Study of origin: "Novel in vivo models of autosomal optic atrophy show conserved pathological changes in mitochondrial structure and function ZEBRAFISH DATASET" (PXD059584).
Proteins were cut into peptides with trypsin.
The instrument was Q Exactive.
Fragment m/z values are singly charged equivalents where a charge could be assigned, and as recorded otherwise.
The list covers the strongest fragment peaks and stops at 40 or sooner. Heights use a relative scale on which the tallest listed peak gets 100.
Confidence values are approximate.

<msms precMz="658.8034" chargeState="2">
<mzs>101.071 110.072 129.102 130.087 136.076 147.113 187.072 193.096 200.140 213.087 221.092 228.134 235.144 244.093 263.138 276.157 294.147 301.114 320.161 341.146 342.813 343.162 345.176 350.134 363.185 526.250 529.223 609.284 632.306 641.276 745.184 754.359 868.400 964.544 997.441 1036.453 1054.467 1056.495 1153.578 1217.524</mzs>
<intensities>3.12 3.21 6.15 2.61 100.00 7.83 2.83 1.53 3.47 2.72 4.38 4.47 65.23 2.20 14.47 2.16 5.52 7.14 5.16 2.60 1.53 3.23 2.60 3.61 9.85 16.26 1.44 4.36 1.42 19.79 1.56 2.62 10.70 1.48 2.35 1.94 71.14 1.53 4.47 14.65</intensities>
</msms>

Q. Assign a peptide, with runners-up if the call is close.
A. VYGENIDYSEK
Match confidence: very high, 99%

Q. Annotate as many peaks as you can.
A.
y(1): 147.11
y(2): 276.16
y(3): 363.19
y(4): 526.25
y(5): 641.28
y(6): 754.36
y(7): 868.40
y(8): 997.44
y(9): 1054.47
y(10): 1217.52
b(2): 263.14
b(3): 320.16
y(1)-H2O: 129.10
y(1)-NH3: 130.09
y(3)-H2O: 345.18
y(9)-H2O: 1036.45
a(2): 235.14
GE internal: 187.07
YG-CO internal: 193.10
NI-CO internal: 200.14
YG internal: 221.09
NI internal: 228.13
EN internal: 244.09
GEN internal: 301.11
NID internal: 343.16
YGE internal: 350.13
Imm-Y: 136.08

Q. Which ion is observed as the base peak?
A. Assignment for m/z 136.076: Imm-Y, i.e. the immonium ion of tyrosine.

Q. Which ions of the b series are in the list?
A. b2 and b3.

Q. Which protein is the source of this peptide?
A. Sodium/potassium-transporting ATPase subunit beta (atp1b1a, Q6NYH5), residues 279 to 289.

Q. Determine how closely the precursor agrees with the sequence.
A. We calculate m/z 658.8039, so the error is -0.7 ppm.